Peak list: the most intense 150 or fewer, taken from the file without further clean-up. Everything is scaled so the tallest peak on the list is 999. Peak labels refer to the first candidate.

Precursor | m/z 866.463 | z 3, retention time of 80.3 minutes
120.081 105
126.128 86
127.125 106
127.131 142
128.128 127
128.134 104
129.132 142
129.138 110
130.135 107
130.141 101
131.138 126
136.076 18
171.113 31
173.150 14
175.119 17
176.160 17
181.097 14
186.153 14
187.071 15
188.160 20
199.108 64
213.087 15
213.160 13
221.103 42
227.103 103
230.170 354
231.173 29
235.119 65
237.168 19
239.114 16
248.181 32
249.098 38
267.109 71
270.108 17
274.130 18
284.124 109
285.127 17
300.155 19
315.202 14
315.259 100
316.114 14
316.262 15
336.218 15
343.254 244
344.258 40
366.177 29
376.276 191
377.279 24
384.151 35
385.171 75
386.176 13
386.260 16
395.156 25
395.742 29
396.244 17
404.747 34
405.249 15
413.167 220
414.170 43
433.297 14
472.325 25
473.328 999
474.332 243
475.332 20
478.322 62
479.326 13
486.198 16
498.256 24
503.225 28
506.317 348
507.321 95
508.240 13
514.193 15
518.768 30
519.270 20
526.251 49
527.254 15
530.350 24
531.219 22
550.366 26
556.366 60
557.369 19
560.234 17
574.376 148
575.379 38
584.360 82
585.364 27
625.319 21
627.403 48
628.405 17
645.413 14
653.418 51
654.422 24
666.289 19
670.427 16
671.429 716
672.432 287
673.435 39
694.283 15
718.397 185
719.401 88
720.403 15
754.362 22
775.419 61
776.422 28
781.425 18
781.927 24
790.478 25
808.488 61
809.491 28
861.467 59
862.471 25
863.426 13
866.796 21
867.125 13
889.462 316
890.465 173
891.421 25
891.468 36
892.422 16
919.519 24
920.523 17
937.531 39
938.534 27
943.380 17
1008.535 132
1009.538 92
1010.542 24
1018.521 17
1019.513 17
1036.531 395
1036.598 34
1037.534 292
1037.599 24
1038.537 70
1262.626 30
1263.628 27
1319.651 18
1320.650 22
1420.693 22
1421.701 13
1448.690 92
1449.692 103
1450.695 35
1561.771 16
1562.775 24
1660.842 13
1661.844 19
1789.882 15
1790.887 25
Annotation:
- imm(F), 120.081
- tag reporter, 126.128
- tag reporter, 127.125
- tag reporter, 127.131
- tag reporter, 128.128
- tag reporter, 128.134
- tag reporter, 129.132
- tag reporter, 129.138
- tag reporter, 130.135
- tag reporter, 130.141
- tag reporter, 131.138
- imm(Y), 136.076
- internal-PT-28, 171.113
- internal-PT-18, 181.097
- internal-EG, 187.071
- internal-PT, 199.108
- internal-PD, 213.087
- internal-IV, 213.160
- internal-PE, 227.103
- whole tag, 230.170
- whole tag M+1, 231.173
- internal-HP, 235.119
- y2^2, 237.168
- internal-EH-28, 239.114
- internal-EH-18, 249.098
- internal-EH, 267.109
- internal-PDG, 270.108
- internal-PEG, 284.124
- internal-PEG M+1, 285.127
- internal-GEI, 300.155
- a1, 315.259
- internal-EGE, 316.114
- a1 M+1, 316.262
- y4^2, 336.218
- b1, 343.254
- b1 M+1, 344.258
- internal-VEH, 366.177
- y1, 376.276
- y1 M+1, 377.279
- internal-PDGN, 384.151
- y5-18^2, 395.742
- y5-18^2 M+1, 396.244
- y5^2, 404.747
- y5^2 M+1, 405.249
- internal-PEGE, 413.167
- internal-PEGE M+1, 414.170
- y2, 473.328
- y2 M+1, 474.332
- y2 M+2, 475.332
- a2, 478.322
- a2 M+1, 479.326
- b2, 506.317
- b2 M+1, 507.321
- internal-PEGEI, 526.251
- internal-PEGEI M+1, 527.254
- internal-PDGNF, 531.219
- y3-18, 556.366
- y3-18 M+1, 557.369
- y3, 574.376
- y3 M+1, 575.379
- internal-PEGEIV, 625.319
- y4-18, 653.418
- y4-18 M+1, 654.422
- y4, 671.429
- y4 M+1, 672.432
- y4 M+2, 673.435
- b4, 718.397
- b4 M+1, 719.401
- b4 M+2, 720.403
- b5, 775.419
- b5 M+1, 776.422
- y12^2, 781.425
- y12^2 M+1, 781.927
- y5-18, 790.478
- y5, 808.488
- y5 M+1, 809.491
- a6, 861.467
- a6 M+1, 862.471
- b6, 889.462
- b6 M+1, 890.465
- b6 M+2, 891.468
- y6-18, 919.519
- y6-18 M+1, 920.523
- y6, 937.531
- y6 M+1, 938.534
- a7, 1008.535
- a7 M+1, 1009.538
- a7 M+2, 1010.542
- b7-18, 1018.521
- b7-17, 1019.513
- b7, 1036.531
- y7, 1036.598
- b7 M+1, 1037.534
- y7 M+1, 1037.599
- b7 M+2, 1038.537
- b9, 1262.626
- b9 M+1, 1263.628
- b10, 1319.651
- b10 M+1, 1320.650
- a11, 1420.693
- a11 M+1, 1421.701
- b11, 1448.690
- b11 M+1, 1449.692
- b11 M+2, 1450.695
- b12, 1561.771
- b12 M+1, 1562.775
- b13, 1660.842
- b13 M+1, 1661.844
- b14, 1789.882
- b14 M+1, 1790.887
Leading candidate: [TMT6plex]-LYPDGNFPEGEIVEHPTPK[TMT6plex] (prob. 99%)
Elemental formula: C114[13C]8H183N25[15N]2O35
From protein: Methionine aminopeptidase 2 (und, O61540)
Location: 90-108
Organism: Drosophila melanogaster
Precursor neutral mass: 2596.367 Da

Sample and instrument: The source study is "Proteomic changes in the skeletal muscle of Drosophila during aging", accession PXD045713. The sample under study is from Drosophila melanogaster. The enzyme used for digestion was trypsin. Instrument: Orbitrap Fusion; fragmentation: HCD.